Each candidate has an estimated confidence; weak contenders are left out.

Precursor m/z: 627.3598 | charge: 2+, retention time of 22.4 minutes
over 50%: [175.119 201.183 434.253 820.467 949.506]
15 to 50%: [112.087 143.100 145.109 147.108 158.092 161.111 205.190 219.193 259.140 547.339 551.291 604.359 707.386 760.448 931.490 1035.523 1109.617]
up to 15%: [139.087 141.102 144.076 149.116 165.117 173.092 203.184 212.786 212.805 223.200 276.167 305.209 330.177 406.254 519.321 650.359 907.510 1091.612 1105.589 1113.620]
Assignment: (+304.21)-ELGVGFATR
Match probability: 99%
Molecular formula: C49[13C]7H92N15[15N]O16 | Theoretical neutral mass: 1252.7082 Da | Share of listed intensity explained: 47% | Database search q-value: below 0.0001 | Neutral mass: 1252.705 Da
Labelled peaks:
175.119 y1
276.167 y2
551.291 y5
650.359 y6
707.386 y7
820.467 y8
434.253 b1
547.339 b2
604.359 b3
760.448 b5
907.510 b6
158.092 y1-NH3
259.140 y2-NH3
330.177 y3-NH3
406.254 a1
173.092 int(AT)
112.087 imm R-NH3

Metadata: Species sampled: Acanthochromis polyacanthus. The sample: material: whole brain; time: juvenile, 5 weeks old; extract: protein, tryptic peptides, SCX fractionated; mixed channels: control and elevated CO2 (short-term, long-term, inter-generational) for sensitive and tolerant parental phenotypes. The protease used was trypsin. Acquisition was done on Q Exactive HF.